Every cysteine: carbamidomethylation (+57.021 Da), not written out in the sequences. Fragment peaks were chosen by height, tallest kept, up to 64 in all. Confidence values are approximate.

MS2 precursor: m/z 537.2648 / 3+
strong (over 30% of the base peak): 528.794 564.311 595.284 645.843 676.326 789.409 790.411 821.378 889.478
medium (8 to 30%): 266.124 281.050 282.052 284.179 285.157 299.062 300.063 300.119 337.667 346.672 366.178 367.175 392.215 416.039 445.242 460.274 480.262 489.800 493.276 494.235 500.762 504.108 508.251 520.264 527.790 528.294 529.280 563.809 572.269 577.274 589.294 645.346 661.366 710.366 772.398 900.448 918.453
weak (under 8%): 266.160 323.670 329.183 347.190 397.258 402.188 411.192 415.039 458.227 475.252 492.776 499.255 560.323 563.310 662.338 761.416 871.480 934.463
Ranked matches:
  DLHQTPELSNQEAK (prob. 0.99)
Modifications: none | Theoretical neutral mass: 1608.7744 Da | Precursor error: -1.1 ppm | Explained intensity: 44% | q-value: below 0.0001 | Protein: M20 (Carboxypeptidase Ss1) subfamily protein (MXAN_5097, Q1D272) | Residues: 46-59 | Taxon: Myxococcus xanthus | Measured neutral mass: 1608.773 Da | Stretches of unproven order: D1-H3, E12-K14
Matched peaks: 347.190 (y3), 475.252 (y4), 589.294 (y5), 676.326 (y6), 789.409 (y7), 918.453 (y8), 508.251 (y9 2+), 366.178 (b3), 494.235 (b4), 595.284 (b5), 346.672 (b6 2+), 821.378 (b7), 411.192 (b7 2+), 934.463 (b8), 329.183 (y3-H2O), 458.227 (y4-NH3), 572.269 (y5-NH3), 900.448 (y8-H2O), 499.255 (y9-H2O 2+), 577.274 (b5-H2O), 337.667 (b6-H2O 2+), 402.188 (b7-H2O 2+), 266.124 (internal HQ), 367.175 (internal HQT)

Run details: Origin (species): Myxococcus xanthus DK 1622. The sample: strain: DK1622 background; material: cells. Enzymatic digestion was performed using trypsin. Acquisition details: instrument Orbitrap Exploris 480, fragmentation HCD.